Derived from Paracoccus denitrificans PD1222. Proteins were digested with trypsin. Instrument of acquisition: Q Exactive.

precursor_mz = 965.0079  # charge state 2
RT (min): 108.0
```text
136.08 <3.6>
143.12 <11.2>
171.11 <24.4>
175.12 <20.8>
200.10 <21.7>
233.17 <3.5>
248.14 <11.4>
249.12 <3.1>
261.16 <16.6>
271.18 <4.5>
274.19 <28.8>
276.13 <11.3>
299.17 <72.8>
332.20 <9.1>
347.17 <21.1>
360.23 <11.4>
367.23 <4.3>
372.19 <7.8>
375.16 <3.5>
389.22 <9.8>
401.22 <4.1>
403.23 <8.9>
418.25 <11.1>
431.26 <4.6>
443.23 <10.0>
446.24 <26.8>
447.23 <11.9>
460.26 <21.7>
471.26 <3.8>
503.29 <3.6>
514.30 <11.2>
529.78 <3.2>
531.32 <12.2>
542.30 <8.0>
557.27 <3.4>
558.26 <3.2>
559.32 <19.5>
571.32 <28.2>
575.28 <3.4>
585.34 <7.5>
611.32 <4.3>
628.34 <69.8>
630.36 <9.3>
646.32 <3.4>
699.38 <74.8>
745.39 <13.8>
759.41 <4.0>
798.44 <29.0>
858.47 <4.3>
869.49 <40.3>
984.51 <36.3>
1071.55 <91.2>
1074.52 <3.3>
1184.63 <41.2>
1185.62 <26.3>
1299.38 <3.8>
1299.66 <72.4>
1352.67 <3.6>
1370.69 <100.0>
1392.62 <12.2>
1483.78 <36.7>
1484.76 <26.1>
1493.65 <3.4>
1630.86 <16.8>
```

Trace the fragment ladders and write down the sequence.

The precursor has m/z 965.0079 and charge 2+, which gives a neutral mass of 1928.001 Da.

With water plus a proton (19.018) as the starting point, the y ladder from the C-terminus reads:
y1 175.12: +156.10 = R
y2 274.19: +99.07 = V
y3 403.23: +129.04 = E
y5 571.32: +168.09 = possibly A + P
y6 628.34: +57.02 = G
y7 699.38: +71.04 = A
y8 798.44: +99.06 = V
y9 869.49: +71.05 = A
y10 984.51: +115.02 = D
y11 1071.55: +87.04 = S
y12 1184.63: +113.08 = L/I
y13 1299.66: +115.03 = D
y14 1370.69: +71.03 = A
y15 1483.78: +113.09 = L/I
y16 1630.86: +147.08 = F
From: last y ion; to: whole peptide (MH+); difference: 298.15 = residues left unassigned

b ions: N-terminus first, starting mass one proton (1.007):
b2 171.11: +170.10 = possibly A + V, or G + L/I
b3 299.17: +128.06 = Q
b4 446.24: +147.07 = F
b5 559.32: +113.08 = L/I
b6 630.36: +71.04 = A
b7 745.39: +115.03 = D
b8 858.47: +113.08 = L/I

Partial sequence: (170.10 Da)QFLADLSDAVAG(168.09 Da)EVR. L is written for L/I.

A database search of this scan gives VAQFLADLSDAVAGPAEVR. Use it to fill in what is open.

170.10 = VA (calculated 170.106)
168.09 = PA (calculated 168.090)
Whole peptide: calculated 1928.000 Da, measured 1928.001.

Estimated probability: 0.99
Peak assignments:
m/z 143.12: a2
m/z 171.11: b2
m/z 175.12: y1
m/z 200.10: int. AQ
m/z 233.17: int. FL-CO
m/z 248.14: int. QF-CO
m/z 261.16: int. FL
m/z 271.18: a3
m/z 274.19: y2
m/z 276.13: int. QF
m/z 299.17: b3
m/z 332.20: int. FLA
m/z 347.17: int. AQF
m/z 389.22: int. QFL
m/z 403.23: y3
m/z 418.25: a4
m/z 446.24: b4
m/z 460.26: int. AQFL
m/z 542.30: b5-NH3
m/z 559.32: b5
m/z 571.32: y5
m/z 611.32: y6-NH3
m/z 628.34: y6
m/z 630.36: b6
m/z 699.38: y7
m/z 745.39: b7
m/z 798.44: y8
m/z 858.47: b8
m/z 869.49: y9
m/z 984.51: y10
m/z 1071.55: y11
m/z 1184.63: y12
m/z 1299.66: y13
m/z 1370.69: y14
m/z 1483.78: y15
m/z 1630.86: y16